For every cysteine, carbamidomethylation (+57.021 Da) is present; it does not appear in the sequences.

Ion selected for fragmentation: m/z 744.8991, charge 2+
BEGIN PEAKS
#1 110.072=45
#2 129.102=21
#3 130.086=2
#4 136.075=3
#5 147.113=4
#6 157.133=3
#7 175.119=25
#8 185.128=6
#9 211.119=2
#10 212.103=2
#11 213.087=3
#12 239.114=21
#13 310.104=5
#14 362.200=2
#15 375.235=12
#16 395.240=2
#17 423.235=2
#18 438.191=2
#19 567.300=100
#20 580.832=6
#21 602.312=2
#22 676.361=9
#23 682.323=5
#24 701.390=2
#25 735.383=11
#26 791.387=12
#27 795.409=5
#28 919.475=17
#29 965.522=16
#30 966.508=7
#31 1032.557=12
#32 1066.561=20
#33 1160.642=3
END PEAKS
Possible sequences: {"ALTHTGLIDPASHR": "firm, 99%"}
Chemical formula: C64H105N21O20
Monoisotopic mass: 1487.7845 Da
Share of listed intensity explained: 66%
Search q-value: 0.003
Protein: (thale cress) hypothetical protein (AXX17_At3g07450, A0A384LA38)
Species: Arabidopsis thaliana
Stretches of unproven order: A1-L2, G6-L7, P10-H13
Peak annotations:
110.07	H immonium
157.13	a2
175.12	y1
185.13	b2
211.12	internal-TH-CO
213.09	internal-DP
239.11	internal-TH
395.24	b8-H2O^2
423.24	b4
567.30	y5
602.31	y11^2
682.32	y6
795.41	y7
965.52	y9
1066.56	y10

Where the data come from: The sample under study is from Arabidopsis thaliana. Proteins were proteolysed with trypsin. Note that the instrument was Q Exactive.